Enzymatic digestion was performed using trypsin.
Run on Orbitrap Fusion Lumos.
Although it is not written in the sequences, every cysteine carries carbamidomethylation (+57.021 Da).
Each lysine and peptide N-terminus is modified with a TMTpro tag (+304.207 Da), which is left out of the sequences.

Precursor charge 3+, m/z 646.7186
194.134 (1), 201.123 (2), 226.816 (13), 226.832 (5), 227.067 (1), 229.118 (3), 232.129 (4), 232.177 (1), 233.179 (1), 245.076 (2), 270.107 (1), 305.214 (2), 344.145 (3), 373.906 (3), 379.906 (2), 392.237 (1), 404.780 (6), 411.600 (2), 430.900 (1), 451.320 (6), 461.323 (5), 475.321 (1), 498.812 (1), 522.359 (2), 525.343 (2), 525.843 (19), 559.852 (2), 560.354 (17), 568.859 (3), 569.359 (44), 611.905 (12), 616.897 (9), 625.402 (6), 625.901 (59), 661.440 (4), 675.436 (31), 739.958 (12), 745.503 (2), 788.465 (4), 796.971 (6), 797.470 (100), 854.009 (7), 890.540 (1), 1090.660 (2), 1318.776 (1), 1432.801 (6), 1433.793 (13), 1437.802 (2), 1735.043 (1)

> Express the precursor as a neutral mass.
Mass (neutral) 1937.134 Da, computed as (m/z − 1.00728) × 3.

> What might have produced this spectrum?
AKLESLVEDLVN (99%)

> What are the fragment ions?
| m/z | ion |
|---|---|
| 201.123 | internal SL |
| 227.067 | internal ED-18 |
| 229.118 | internal VE |
| 232.129 | y2 |
| 245.076 | internal ED |
| 305.214 | tag ion |
| 344.145 | internal VED |
| 404.780 | b2(2+) |
| 461.323 | b3(2+) |
| 525.843 | b4(2+) |
| 560.354 | b5-18(2+) |
| 569.359 | b5(2+) |
| 616.897 | b6-18(2+) |
| 625.901 | b6(2+) |
| 675.436 | b7(2+) |
| 739.958 | b8(2+) |
| 788.465 | b9-18(2+) |
| 797.470 | b9(2+) |
| 854.009 | b10(2+) |

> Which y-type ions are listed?
y2.

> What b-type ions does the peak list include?
b2, b3, b4, b5, b6, b7, b8, b9 and b10.

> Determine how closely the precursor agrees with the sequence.
Taking 646.7183 as the calculated m/z, the error equals +0.5 ppm.